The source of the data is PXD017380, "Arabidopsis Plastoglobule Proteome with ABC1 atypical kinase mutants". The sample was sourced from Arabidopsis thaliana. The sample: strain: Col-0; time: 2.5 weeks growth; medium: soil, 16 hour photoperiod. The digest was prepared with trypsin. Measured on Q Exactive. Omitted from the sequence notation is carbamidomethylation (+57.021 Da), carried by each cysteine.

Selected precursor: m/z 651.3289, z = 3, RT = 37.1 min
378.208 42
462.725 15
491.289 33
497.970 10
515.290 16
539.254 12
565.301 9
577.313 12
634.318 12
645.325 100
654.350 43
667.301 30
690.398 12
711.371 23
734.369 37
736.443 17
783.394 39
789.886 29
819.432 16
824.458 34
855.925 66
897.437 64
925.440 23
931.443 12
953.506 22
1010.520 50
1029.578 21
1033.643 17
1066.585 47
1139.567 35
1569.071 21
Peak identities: 491.29 y5, 654.35 y6, 783.39 y7, 897.44 y8, 1010.52 y9, 1139.57 y10, 734.37 y13^2, 855.93 y15^2, 789.89 y14-H2O^2, 539.25 b5-NH3, 667.30 b6-H2O, 925.44 b8-NH3, 462.73 b8-H2O^2, 645.33 precursor-H2O^3
Proposed peptides:
1. QLNEAEKELNEYLSSGK (very strong)
Formula: C83H134N22O32
Calculated monoisotopic mass: 1950.9535 Da
Error: +5.8 ppm
Residues whose order the peaks leave open: Q1-L2, N3-E4, A5-K7, L13-K17
Probable second peptide in the scan: YALELSSAVYGK, 2+, precursor 650.85. Ions: 711.37 y7, 824.46 y8, 953.51 y9, 1066.59 y10